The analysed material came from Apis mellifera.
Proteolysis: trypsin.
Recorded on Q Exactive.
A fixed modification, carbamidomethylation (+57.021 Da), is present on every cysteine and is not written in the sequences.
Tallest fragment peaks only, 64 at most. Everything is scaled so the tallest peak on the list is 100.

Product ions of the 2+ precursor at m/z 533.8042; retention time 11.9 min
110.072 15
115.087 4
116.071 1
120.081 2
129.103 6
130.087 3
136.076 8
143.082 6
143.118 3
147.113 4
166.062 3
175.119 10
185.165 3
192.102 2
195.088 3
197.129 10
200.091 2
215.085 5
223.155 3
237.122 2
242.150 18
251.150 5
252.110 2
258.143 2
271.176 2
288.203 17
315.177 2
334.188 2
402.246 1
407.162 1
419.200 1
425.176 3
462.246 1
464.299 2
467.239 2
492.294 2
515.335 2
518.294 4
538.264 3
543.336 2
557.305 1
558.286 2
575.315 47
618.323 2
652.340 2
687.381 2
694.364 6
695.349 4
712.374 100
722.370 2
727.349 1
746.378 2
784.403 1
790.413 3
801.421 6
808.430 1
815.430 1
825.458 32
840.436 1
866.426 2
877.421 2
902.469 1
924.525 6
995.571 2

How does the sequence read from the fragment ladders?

Precursor at m/z 533.8042 and 2+, hence neutral mass 1065.594 Da.

y ladder, starting at 19.018 for water plus a proton, read from the C-terminus:
y1 175.119: +156.101 = R
y2 288.203: +113.084 = L/I
y4 518.294: +230.091 = a gap (could be E + T, or M + V, in either order)
y5 575.315: +57.021 = G
y6 712.374: +137.059 = H
y7 825.458: +113.084 = L/I
y8 924.525: +99.067 = V
y9 995.571: +71.046 = A
MH+ - last y ion: 71.03 = A

Series: b; read from: N-terminus; start: a proton (1.007):
b2 143.082: +142.075 = tentatively A + A
b3 242.150: +99.068 = V
b5 492.294: +250.144 = a gap (could be H + L/I, in either order)

What the steps support is AAVLHG(230.091 Da)LR; they leave the rest open. Read L as L or I.

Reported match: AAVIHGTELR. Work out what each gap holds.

TE accounts for the 230.091 gap (calc. 230.090).
Total: 1065.593 Da calculated, 1065.594 Da from the precursor.

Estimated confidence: 0.99
Labelled peaks:
mz,ion
110.072,imm. H
115.087,a2
143.082,b2
175.119,y1
195.088,HG internal
223.155,IH-28 internal
242.150,b3
251.150,IH internal
271.176,y2-17
288.203,y2
425.176,HGTE internal
464.299,a5
492.294,b5
518.294,y4
557.305,y5-18
558.286,y5-17
575.315,y5
694.364,y6-18
695.349,y6-17
712.374,y6
808.430,y7-17
825.458,y7
924.525,y8
995.571,y9